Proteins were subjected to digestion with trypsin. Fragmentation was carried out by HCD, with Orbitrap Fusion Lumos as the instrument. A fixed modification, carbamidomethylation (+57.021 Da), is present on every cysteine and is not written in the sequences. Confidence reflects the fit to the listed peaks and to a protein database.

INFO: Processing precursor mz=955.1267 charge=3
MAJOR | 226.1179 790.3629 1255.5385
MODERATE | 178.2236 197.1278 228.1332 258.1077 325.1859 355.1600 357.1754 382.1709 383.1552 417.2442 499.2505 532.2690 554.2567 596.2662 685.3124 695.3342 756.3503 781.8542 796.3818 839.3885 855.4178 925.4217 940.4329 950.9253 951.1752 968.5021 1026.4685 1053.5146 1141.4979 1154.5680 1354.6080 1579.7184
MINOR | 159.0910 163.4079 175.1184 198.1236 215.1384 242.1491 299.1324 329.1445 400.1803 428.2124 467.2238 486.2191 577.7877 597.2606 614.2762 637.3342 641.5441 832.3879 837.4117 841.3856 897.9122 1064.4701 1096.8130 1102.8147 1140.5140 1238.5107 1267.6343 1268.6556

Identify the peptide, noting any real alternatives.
{"AAVQEADAVLTGGTPQVNDTETYDNGVK": 0.98}

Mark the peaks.
- y4, 417.2442
- y5, 532.2690
- y6, 695.3342
- y7, 796.3818
- y8, 925.4217
- y9, 1026.4685
- y10, 1141.4979
- y11, 1255.5385
- y12, 1354.6080
- y14, 1579.7184
- y14++, 790.3629
- y17++, 897.9122
- b3, 242.1491
- b5, 499.2505
- b7, 685.3124
- b8, 756.3503
- b9, 855.4178
- b10, 968.5021
- y11-NH3, 1238.5107
- y14-NH3++, 781.8542
- b9-H2O, 837.4117
- LT-H2O internal, 197.1278
- PQ-CO internal, 198.1236
- LT internal, 215.1384
- PQ internal, 226.1179
- VQ internal, 228.1332
- QE internal, 258.1077
- PQV internal, 325.1859
- QEA internal, 329.1445
- VQE internal, 357.1754
- AVQE internal, 428.2124
- PQVND internal, 554.2567

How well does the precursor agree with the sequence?
Compared with the calculated m/z (955.1246), the error amounts to +2.2 ppm.

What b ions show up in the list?
b3, b5, b7, b8, b9 and b10.